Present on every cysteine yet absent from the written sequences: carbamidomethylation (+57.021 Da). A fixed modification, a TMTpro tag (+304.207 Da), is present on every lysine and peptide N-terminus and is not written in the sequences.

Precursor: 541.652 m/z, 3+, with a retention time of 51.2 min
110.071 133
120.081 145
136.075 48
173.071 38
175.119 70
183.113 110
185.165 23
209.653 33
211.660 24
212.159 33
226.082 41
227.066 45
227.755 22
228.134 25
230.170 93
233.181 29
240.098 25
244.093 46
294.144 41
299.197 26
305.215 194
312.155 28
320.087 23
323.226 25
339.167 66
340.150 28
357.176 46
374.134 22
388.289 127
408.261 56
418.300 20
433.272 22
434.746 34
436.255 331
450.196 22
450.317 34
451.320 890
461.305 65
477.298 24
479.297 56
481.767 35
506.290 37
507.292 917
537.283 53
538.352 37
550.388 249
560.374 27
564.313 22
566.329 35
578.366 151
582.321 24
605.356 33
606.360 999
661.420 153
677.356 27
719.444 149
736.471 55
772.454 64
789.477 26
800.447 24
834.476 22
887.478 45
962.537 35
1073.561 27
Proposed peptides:
1. MAVLNEQ[Ammonia-loss]VK (fairly confident, 85%)
Formula: C60[13C]14H125N13[15N]4O20S | Theoretical neutral mass: 1621.9359 Da | Backbone bonds with an ion: 7 of 8 | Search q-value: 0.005 | Source protein: Nuclear autoantigenic sperm protein (NASP, P49321) | Residues: 618-626 | Protein's organism: Homo sapiens | Residues whose order the peaks leave open: N5-E6
Matched peaks: 226.082 internal NE-H2O | 228.134 internal LN | 244.093 internal NE | 305.215 whole tag | 339.167 internal LNE-H2O | 340.150 internal EQ[Ammonia-loss]V | 357.176 internal LNE | 408.261 a1 | 436.255 b1 | 451.320 y1 | 479.297 a2 | 507.292 b2 | 550.388 y2 | 578.366 a3 | 606.360 b3 | 661.420 y3 | 719.444 b4 | 772.454 y4-H2O | 887.478 y5-NH3 | 962.537 b6 | 1073.561 b7

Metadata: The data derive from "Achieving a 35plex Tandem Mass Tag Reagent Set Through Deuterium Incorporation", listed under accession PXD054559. Organism(s): Homo sapiens. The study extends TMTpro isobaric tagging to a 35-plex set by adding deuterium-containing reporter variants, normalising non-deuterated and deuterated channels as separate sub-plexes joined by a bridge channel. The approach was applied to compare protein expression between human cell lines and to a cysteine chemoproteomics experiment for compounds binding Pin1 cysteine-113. Proteolytic enzyme: trypsin. These are HCD spectra.